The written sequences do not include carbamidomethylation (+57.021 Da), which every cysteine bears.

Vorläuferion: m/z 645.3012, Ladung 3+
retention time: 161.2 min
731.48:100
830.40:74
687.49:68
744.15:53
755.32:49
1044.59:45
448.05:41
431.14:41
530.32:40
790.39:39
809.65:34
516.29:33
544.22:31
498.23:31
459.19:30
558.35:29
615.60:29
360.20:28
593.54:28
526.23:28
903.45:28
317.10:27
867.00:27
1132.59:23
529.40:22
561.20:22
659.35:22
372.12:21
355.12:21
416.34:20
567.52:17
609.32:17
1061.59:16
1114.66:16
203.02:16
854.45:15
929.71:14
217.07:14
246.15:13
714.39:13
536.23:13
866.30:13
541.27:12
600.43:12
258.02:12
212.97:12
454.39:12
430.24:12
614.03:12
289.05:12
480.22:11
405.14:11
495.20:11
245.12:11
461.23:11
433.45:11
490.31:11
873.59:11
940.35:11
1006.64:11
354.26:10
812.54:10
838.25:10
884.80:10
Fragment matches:
ion	m/z
y4+	530.32
y5+ +E	659.35
y6+ +M	790.39
y7+ +L	903.45
y9+ +SA	1061.59
y10+ +A	1132.59
y12++ +IQ	687.49
y13++ +I	744.15
y14++ +M	809.65
b2+ +SD	203.02
b3+ +N	317.10
b4+ +M	448.05
b5+ +I	561.20
b8+ +IQA	873.59
b10++ +SA	516.29
y2-NH3+	245.12
b4-H2O+	430.24
b4-NH3+	431.14
b5-NH3+	544.22
Leading candidate: SDNMIIQASALMEHMDK (prob. 0.99)
Modified residues: none
Molecular formula: C79H132N22O28S3
Calculated mass: 1932.8744 Da
Error: +3.8 ppm
Share of listed intensity explained: 38%
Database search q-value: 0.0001
Source protein: Nucleolar protein 56 (CGC20_36000, A0A3S5H6F4)
Position in protein: 169-185
Observed mass: 1932.882 Da
Residues whose order the peaks leave open: S1-D2, I6-Q7, S9-A10, H14-K17

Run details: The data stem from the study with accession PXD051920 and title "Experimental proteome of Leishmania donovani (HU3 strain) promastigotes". Organism(s): Leishmania donovani. Recorded for this sample: strain: HU3; material: promastigote cells; time: mid-logarithmic growth phase; medium: RPMI with 10% fetal bovine serum and hemin. Protein digestion was performed with trypsin. Data acquired on LTQ Orbitrap Velos. Expect fragment mass errors of up to 0.5 m/z.